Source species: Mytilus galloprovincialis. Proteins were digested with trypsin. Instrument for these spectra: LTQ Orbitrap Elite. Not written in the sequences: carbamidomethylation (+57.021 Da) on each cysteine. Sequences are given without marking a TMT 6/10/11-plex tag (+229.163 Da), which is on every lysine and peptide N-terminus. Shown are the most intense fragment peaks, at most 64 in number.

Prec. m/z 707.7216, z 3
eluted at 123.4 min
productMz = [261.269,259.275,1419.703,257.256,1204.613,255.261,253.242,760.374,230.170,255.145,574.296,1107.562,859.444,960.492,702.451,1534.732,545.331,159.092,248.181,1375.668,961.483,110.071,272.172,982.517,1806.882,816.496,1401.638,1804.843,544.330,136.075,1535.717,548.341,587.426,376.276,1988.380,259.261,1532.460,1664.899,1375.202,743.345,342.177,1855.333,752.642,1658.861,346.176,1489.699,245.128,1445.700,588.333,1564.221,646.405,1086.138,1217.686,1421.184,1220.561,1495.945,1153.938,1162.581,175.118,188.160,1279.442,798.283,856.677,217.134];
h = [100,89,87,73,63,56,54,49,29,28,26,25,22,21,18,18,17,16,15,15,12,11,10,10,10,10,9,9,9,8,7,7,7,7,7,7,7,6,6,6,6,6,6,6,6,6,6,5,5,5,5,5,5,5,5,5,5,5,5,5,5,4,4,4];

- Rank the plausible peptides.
  KN[Deamidated]NTPFTVWGTGSPR (firm, 99%)

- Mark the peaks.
  159.092 [immonium W] | 175.118 [y1] | 230.170 [intact tag] | 255.145 [y2-NH3] | 272.172 [y2] | 342.177 [y3-NH3] | 346.176 [internal TPF] | 574.296 [y6] | 587.426 [b1] | 702.451 [b2] | 743.345 [y7-NH3] | 760.374 [y7] | 816.496 [b3] | 859.444 [y8] | 960.492 [y9] | 1107.562 [y10] | 1204.613 [y11] | 1419.703 [y13] | 1534.732 [y14]

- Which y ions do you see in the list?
  y1, y2, y6, y7, y8, y9, y10, y11, y13 and y14.

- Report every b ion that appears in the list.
  b1, b2 and b3.

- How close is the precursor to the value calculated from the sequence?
  The computed m/z is 707.7213; the error is therefore +0.4 ppm.

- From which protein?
  GDP-L-fucose synthase (MGAL_10B027456, A0A8B6CCQ1), residues 197 to 211.